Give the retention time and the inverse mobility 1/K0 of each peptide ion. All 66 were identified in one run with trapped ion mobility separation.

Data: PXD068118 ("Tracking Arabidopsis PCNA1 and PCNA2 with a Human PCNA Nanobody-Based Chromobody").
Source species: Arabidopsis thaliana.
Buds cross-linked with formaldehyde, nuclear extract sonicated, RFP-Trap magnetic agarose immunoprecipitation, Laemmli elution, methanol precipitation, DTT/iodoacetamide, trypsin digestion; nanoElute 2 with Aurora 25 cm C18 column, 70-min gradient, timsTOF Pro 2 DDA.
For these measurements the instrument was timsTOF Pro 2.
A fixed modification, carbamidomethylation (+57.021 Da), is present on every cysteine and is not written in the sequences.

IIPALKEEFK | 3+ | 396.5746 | 37.8 min | 0.772
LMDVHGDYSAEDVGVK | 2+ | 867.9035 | 30.4 min | 1.048
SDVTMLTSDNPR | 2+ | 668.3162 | 25.4 min | 0.953
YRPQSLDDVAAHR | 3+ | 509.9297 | 16.7 min | 0.802
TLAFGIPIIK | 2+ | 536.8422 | 71.0 min | 0.858
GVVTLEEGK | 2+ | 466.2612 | 20.2 min | 0.798
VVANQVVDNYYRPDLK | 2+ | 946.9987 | 37.2 min | 1.151
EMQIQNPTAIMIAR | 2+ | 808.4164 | 56.1 min | 1.047
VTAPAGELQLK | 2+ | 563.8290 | 31.8 min | 0.871
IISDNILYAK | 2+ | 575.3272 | 41.3 min | 0.905
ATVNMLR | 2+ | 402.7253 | 21.4 min | 0.757
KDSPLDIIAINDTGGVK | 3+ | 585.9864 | 57.5 min | 0.798
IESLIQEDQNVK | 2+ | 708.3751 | 30.1 min | 0.965
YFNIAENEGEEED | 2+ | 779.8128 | 35.8 min | 1.001
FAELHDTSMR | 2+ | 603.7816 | 19.0 min | 0.916
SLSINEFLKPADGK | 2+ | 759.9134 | 54.9 min | 1.037
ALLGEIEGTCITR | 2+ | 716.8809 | 50.5 min | 0.979
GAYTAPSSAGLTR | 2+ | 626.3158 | 19.3 min | 0.916
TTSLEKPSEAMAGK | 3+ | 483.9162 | 15.8 min | 0.798
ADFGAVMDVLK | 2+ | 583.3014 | 65.5 min | 0.908
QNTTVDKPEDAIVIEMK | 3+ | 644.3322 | 41.5 min | 0.890
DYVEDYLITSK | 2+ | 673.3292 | 46.9 min | 0.951
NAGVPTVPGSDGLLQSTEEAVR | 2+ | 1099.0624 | 58.7 min | 1.195
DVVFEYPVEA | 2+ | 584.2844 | 60.4 min | 0.885
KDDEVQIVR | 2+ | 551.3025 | 16.6 min | 0.850
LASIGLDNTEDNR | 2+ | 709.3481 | 28.2 min | 0.980
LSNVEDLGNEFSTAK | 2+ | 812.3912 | 43.2 min | 1.033
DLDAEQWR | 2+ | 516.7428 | 26.0 min | 0.839
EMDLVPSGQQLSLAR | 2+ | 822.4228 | 54.8 min | 1.047
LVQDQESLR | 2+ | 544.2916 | 15.1 min | 0.854
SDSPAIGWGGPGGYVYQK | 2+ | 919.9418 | 47.0 min | 1.079
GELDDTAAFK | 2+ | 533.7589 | 25.2 min | 0.841
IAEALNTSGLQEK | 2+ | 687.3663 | 26.8 min | 0.977
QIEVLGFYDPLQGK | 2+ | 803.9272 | 71.1 min | 1.033
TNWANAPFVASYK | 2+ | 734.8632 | 49.8 min | 0.984
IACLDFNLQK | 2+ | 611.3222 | 48.5 min | 0.902
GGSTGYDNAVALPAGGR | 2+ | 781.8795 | 27.9 min | 1.003
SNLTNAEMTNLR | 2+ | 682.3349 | 27.5 min | 0.967
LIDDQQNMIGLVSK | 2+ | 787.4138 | 49.9 min | 1.028
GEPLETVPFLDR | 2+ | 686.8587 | 62.5 min | 0.931
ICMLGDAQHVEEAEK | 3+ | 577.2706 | 28.9 min | 0.856
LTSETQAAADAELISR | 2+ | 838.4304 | 34.8 min | 1.059
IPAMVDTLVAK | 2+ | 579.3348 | 50.5 min | 0.906
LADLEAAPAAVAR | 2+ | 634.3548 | 35.3 min | 0.913
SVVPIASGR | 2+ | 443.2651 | 22.2 min | 0.759
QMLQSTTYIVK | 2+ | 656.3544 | 35.3 min | 0.985
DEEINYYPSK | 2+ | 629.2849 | 21.6 min | 0.898
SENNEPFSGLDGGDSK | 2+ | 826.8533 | 29.6 min | 1.009
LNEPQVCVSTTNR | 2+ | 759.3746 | 23.4 min | 0.984
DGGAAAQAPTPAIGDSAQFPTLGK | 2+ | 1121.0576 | 53.2 min | 1.218
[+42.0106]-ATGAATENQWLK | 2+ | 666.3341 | 41.7 min | 0.985
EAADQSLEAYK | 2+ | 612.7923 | 18.4 min | 0.895
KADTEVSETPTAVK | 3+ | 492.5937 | 13.7 min | 0.786
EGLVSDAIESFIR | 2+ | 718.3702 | 74.5 min | 0.962
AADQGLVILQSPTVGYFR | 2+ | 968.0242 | 69.1 min | 1.122
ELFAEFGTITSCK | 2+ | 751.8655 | 61.0 min | 1.008
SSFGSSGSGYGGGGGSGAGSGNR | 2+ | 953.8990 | 13.3 min | 1.064
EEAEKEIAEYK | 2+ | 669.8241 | 15.3 min | 0.968
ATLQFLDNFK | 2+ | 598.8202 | 62.4 min | 0.903
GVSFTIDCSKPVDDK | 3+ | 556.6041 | 31.7 min | 0.812
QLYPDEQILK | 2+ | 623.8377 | 40.5 min | 0.928
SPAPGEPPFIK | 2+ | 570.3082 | 35.6 min | 0.831
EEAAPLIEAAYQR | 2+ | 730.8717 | 42.9 min | 0.975
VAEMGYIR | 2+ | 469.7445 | 24.3 min | 0.824
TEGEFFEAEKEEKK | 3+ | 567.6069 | 18.0 min | 0.809
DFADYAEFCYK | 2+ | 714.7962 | 49.4 min | 0.953